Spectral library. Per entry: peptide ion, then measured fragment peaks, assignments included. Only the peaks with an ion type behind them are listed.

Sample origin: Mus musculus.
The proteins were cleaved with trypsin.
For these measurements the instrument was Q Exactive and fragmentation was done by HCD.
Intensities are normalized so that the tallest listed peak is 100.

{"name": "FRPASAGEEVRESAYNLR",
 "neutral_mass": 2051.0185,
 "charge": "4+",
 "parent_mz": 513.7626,
 "msms": [[852.424, 6, "y7"], [816.395, 4, "b8"], [790.888, 5, "y14 2+"], [747.372, 19, "y13 2+"], [744.366, 6, "b14 2+"], [738.368, 2, "y13-H2O 2+"], [723.380, 5, "y6"], [711.853, 100, "y12 2+"], [709.348, 3, "b13 2+ iso1"], [708.847, 2, "b13 2+"], [703.347, 11, "y12-NH3 2+"], [702.847, 11, "y12-H2O 2+"], [699.843, 3, "b13-H2O 2+"], [687.359, 15, "b7"], [683.343, 26, "y11 2+"], [674.338, 8, "y11-H2O 2+"], [665.334, 3, "b12 2+"], [659.364, 2, "a7"], [636.350, 5, "y5"], [630.337, 15, "b6"], [618.821, 55, "y10 2+"], [609.816, 10, "y10-H2O 2+"], [602.343, 11, "a6"], [565.311, 15, "y4"], [559.300, 27, "b5"], [554.300, 40, "y9 2+"], [541.289, 27, "b5-H2O"], [531.307, 7, "a5"], [504.765, 6, "y8 2+"], [496.255, 3, "y8-NH3 2+"], [472.268, 12, "b4"], [402.247, 14, "y3"], [385.220, 3, "y3-NH3"], [344.183, 4, "b7 2+"], [315.672, 6, "b6 2+"], [306.667, 8, "b6-H2O 2+"], [304.177, 12, "b2"], [288.203, 4, "y2"], [287.151, 18, "b2-NH3"], [280.154, 3, "b5 2+"], [271.148, 2, "b5-H2O 2+"], [187.072, 7, "internal-GE"], [175.119, 10, "y1"], [169.098, 3, "internal-PA"], [159.077, 7, "internal-AS"]]}
Confidence: confident

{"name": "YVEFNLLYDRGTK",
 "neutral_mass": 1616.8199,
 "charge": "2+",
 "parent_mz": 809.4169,
 "msms": [[1355.702, 51, "y11"], [1226.656, 37, "y10"], [1079.589, 45, "y9"], [965.547, 28, "y8"], [852.461, 55, "y7"], [800.913, 12, "precursor-NH3 2+"], [766.381, 6, "b6"], [739.376, 47, "y6"], [727.890, 6, "y12 2+"], [721.361, 6, "y6-H2O"], [678.353, 48, "y11 2+"], [669.352, 12, "y11-H2O 2+"], [613.830, 20, "y10 2+"], [576.313, 18, "y5"], [461.284, 23, "y4"], [392.182, 33, "b3"], [391.161, 6, "internal-EFN"], [263.140, 51, "b2"], [235.145, 100, "a2"], [147.113, 43, "y1"], [136.076, 57, "immonium Y"], [130.087, 29, "y1-NH3"], [129.103, 30, "y1-H2O"], [120.081, 37, "immonium F"]]}
Confidence: confident